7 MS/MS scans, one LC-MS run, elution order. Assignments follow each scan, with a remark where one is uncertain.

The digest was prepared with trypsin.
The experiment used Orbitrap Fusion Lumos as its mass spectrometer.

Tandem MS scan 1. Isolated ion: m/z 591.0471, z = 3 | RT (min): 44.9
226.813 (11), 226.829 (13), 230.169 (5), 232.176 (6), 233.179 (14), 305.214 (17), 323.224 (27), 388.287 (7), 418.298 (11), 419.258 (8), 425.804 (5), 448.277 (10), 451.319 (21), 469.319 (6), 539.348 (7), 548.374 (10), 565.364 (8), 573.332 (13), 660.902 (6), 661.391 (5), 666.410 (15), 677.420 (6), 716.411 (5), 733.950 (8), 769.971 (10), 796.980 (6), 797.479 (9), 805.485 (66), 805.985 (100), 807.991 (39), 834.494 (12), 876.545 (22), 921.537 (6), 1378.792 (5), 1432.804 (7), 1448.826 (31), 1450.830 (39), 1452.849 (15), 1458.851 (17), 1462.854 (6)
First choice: [+304.2071]-IK[+304.2071]SPSAQK[+304.2071] (prob. 0.90)
PTMs: a TMTpro tag on the N-terminus, a TMTpro tag on K2 and a TMTpro tag on K8
Elemental formula: C61[13C]21H142N14[15N]6O21
Explained intensity: 13%
Bonds covered: 4 of 7
Peak assignments: 305.214 = whole tag, 418.298 = b1, 425.804 = b2(2+), 451.319 = y1, 469.319 = b3(2+), 677.420 = y7(2+), 834.494 = y5, 921.537 = y6

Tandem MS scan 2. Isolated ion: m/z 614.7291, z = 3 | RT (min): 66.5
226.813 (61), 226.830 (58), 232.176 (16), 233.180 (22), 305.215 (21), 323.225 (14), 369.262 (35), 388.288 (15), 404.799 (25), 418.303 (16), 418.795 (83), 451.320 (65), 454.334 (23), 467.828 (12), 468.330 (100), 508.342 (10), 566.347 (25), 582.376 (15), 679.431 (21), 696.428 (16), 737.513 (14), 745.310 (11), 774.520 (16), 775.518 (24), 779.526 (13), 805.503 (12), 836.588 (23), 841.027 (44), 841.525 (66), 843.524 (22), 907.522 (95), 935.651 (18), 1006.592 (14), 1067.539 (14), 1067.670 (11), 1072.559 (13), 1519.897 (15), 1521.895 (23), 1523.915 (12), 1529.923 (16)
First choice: [+304.2071]-K[+304.2071]VVPMLDK[+304.2071] (prob. 0.99)
PTMs: a TMTpro tag on the N-terminus, a TMTpro tag on K1 and a TMTpro tag on K8
Elemental formula: C66[13C]21H151N13[15N]6O20S
Explained intensity: 49%
Bonds covered: 6 of 7
Peak assignments: 305.215 = whole tag, 369.262 = b1(2+), 418.795 = b2(2+), 451.320 = y1, 468.330 = b3(2+), 508.342 = b4-NH3(2+), 566.347 = y2, 582.376 = b5(2+), 679.431 = y3, 696.428 = b7(2+), 737.513 = b1, 836.588 = b2, 907.522 = y5, 935.651 = b3, 1006.592 = y6

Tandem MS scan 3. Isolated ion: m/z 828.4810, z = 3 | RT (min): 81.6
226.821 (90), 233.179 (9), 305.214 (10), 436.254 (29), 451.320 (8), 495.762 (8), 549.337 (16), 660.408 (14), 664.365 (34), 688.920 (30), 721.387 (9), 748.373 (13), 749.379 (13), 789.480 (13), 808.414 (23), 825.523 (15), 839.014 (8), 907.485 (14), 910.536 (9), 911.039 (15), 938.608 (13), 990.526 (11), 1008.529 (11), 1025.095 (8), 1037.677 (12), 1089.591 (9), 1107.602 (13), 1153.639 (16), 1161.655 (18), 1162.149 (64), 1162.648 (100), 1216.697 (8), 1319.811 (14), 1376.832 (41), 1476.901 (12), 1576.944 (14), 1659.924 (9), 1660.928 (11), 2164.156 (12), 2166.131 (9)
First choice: [+304.2071]-MIDGSVTVGPNAVLAFK[+304.2071]R (prob. 0.99)
PTMs: a TMTpro tag on the N-terminus and a TMTpro tag on K17
Elemental formula: C99[13C]14H189N25[15N]4O30S
Explained intensity: 45%
Bonds covered: 12 of 17
Peak assignments: 305.214 = whole tag, 436.254 = b1, 549.337 = b2, 660.408 = y9(2+), 664.365 = b3, 688.920 = y10(2+), 721.387 = b4, 808.414 = b5, 825.523 = y4, 907.485 = b6, 910.536 = y15(2+), 911.039 = y15(2+) iso1, 938.608 = y5, 990.526 = b7-H2O, 1008.529 = b7, 1037.677 = y6, 1089.591 = b8-H2O, 1107.602 = b8, 1319.811 = y9, 1376.832 = y10, 1576.944 = y12

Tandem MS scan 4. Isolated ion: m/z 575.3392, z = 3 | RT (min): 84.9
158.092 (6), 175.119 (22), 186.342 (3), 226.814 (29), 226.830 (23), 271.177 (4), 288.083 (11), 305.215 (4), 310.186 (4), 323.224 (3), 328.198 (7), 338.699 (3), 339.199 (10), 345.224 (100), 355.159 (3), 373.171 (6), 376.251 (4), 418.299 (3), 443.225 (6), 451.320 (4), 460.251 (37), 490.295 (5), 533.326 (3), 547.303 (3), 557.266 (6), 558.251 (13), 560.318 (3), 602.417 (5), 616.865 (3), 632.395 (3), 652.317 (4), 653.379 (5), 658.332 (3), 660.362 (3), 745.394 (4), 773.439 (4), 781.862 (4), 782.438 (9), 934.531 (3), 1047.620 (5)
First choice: [+304.2071]-RTDIVETLFGIR (prob. 0.98)
PTMs: a TMTpro tag on the N-terminus
Elemental formula: C71[13C]7H131N19[15N]2O22
Explained intensity: 45%
Bonds covered: 6 of 11
Peak assignments: 158.092 = y1-NH3, 175.119 = y1, 271.177 = y2-NH3, 305.215 = whole tag, 328.198 = y3-NH3, 339.199 = b3(2+), 345.224 = y3, 560.318 = b7(2+), 616.865 = b8(2+), 660.362 = b3-NH3, 773.439 = b4-NH3, 934.531 = y8, 1047.620 = y9

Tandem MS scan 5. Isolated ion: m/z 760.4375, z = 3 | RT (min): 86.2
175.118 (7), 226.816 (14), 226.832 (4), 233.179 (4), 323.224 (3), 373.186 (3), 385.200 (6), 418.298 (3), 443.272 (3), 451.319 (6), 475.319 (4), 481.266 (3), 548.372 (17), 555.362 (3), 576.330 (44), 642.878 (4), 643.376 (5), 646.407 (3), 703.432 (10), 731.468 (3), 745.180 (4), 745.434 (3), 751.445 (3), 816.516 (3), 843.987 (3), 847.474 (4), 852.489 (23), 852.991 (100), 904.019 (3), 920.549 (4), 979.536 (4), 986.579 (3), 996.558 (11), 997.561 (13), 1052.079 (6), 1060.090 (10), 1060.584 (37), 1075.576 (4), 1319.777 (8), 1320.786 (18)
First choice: [+304.2071]-GVDPMRPLLPPQSLWLR (prob. 0.90)
PTMs: a TMTpro tag on the N-terminus
Elemental formula: C99[13C]7H172N26[15N]2O25S
Explained intensity: 28%
Bonds covered: 4 of 16
Peak assignments: 175.118 = y1, 385.200 = internal PMR, 576.330 = b3, 852.489 = y14(2+), 979.536 = y8-NH3, 996.558 = y8, 997.561 = y8 iso1, 1319.777 = y11

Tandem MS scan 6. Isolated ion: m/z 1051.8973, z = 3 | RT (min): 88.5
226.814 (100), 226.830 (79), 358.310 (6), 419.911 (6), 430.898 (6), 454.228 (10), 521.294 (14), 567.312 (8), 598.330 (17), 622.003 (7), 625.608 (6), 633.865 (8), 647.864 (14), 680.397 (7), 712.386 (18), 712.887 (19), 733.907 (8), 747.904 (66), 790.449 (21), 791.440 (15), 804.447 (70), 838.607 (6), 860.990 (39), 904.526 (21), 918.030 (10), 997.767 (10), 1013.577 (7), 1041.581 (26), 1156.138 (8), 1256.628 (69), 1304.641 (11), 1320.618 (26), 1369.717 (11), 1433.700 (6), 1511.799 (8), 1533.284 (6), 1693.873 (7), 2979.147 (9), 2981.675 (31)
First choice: [+304.2071]-VQQMIHPGVEALLLPSPISVEM[+15.9949]SAMR (prob. 0.45) or [+304.2071]-VQQMIHPGVEALLLPSPISVEMSAM[+15.9949]R (prob. 0.40)
Same sequence; the site is what is uncertain.
Peak assignments (first sequence): 454.228 = internal PGVEA, 521.294 = b6(2+), 567.312 = internal PGVEAL, 598.330 = b8(2+), 647.864 = b9(2+), 712.386 = b10(2+), 712.887 = b10(2+) iso1, 747.904 = b11(2+), 791.440 = b4, 804.447 = b12(2+), 860.990 = b13(2+), 904.526 = b5, 1041.581 = b6, 1256.628 = y12-CH4SO, 1320.618 = y12, 1369.717 = y13-CH4SO, 1433.700 = y13

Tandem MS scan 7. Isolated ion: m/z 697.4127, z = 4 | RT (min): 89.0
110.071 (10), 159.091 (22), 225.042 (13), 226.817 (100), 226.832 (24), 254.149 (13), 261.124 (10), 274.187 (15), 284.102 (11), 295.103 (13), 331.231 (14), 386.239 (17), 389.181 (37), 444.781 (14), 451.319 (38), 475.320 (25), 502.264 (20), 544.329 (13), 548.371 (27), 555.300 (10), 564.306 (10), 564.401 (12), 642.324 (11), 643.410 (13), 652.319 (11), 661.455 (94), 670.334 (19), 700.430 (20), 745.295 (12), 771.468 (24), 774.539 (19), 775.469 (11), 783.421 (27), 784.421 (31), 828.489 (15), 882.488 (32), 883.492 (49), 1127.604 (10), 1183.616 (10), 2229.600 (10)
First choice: [+304.2071]-GLPAGAGTDTLPGVPYQILPLK[+304.2071] (prob. 0.90)
PTMs: a TMTpro tag on the N-terminus and a TMTpro tag on K22
Elemental formula: C117[13C]14H214N26[15N]4O35
Explained intensity: 41%
Bonds covered: 9 of 21
Peak assignments: 254.149 = internal PGV, 331.231 = y3(2+), 389.181 = internal PYQ, 451.319 = y1, 475.320 = b2, 502.264 = internal PYQI, 564.401 = y2, 642.324 = internal PGVPYQ, 643.410 = b4, 661.455 = y3, 700.430 = b5, 771.468 = b6, 774.539 = y4, 828.489 = b7, 1127.604 = b10-H2O